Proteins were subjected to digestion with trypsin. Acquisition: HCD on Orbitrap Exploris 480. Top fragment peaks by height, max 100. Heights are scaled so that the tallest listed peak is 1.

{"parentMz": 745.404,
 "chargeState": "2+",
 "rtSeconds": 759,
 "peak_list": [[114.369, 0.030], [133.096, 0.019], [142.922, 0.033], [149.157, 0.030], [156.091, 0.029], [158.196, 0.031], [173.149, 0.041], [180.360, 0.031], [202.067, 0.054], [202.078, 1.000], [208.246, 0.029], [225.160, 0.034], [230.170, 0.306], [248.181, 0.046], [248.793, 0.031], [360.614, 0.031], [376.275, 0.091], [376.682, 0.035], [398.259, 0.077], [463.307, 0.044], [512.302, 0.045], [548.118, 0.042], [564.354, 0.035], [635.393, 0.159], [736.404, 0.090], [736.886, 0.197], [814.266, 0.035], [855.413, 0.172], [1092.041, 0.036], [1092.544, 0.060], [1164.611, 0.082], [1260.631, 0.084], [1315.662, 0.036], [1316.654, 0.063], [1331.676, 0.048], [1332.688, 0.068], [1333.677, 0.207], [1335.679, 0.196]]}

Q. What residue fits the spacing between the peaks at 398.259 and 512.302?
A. A residue mass of 114.043, that of asparagine (N), matches the observed gap of 114.043.

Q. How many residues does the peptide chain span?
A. Its length is 10 residues.

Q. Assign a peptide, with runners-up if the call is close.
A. (tmt)-PANNNDATSK(tmt)
Certainty: 99%

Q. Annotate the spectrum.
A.
m/z 230.170: cleaved tag
m/z 736.886: precursor-NH3++
m/z 855.413: b6
m/z 635.393: y4
m/z 376.275: y1
m/z 736.404: precursor-H2O++
m/z 398.259: b2
m/z 1092.544: y8
m/z 512.302: b3
m/z 463.307: y2
m/z 564.354: y3

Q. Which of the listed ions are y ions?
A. y1, y2, y3, y4 and y8.

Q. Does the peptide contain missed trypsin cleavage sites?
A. No, none.

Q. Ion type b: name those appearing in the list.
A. b2, b3 and b6.